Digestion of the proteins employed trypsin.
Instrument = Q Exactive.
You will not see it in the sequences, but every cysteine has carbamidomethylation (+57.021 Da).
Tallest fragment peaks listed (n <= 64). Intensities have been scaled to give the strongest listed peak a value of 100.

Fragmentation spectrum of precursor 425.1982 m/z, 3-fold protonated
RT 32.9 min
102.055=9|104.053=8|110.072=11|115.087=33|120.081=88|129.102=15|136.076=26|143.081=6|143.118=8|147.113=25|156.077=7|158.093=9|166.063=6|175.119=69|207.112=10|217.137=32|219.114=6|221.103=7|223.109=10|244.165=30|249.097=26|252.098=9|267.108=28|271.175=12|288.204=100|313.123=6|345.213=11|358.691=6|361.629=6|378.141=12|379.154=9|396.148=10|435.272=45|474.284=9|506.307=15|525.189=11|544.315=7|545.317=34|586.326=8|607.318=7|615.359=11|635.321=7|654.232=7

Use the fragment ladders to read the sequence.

Precursor m/z = 425.1982, charge = 3+, neutral mass = 1272.573 Da.

y ions read from the C-terminal end; the starting point is water plus a proton (19.018):
y1 175.119: +156.101 = R
y2 288.204: +113.085 = L/I
y3 435.272: +147.068 = F
y4 506.307: +71.035 = A
Between the last y ion and the whole peptide (MH+): 767.27 = residues left unassigned

From the N-terminus, the b series, with one proton (1.007) as its origin:
b2 267.108: +266.101 = a gap (could be E + H, in either order)
b3 396.148: +129.040 = E
b4 525.189: +129.041 = E
b5 654.232: +129.043 = E

b 654.232 plus y 506.307 differs from the neutral mass plus two protons by 114.05 = N

These steps get as far as (266.101 Da)EEENAFLR, leaving the gaps open. I and L are not distinguished.

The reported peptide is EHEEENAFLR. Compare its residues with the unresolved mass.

266.101: EH, 266.102 by calculation
The peptide's calculated mass is 1272.573 Da.

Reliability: 99%
What each peak is:
- 175.119: y1
- 288.204: y2
- 435.272: y3
- 506.307: y4
- 267.108: b2
- 396.148: b3
- 525.189: b4
- 654.232: b5
- 158.093: y1-NH3
- 271.175: y2-NH3
- 249.097: b2-H2O
- 378.141: b3-H2O
- 102.055: a1
- 219.114: int AF
- 110.072: Imm-H
- 120.081: Imm-F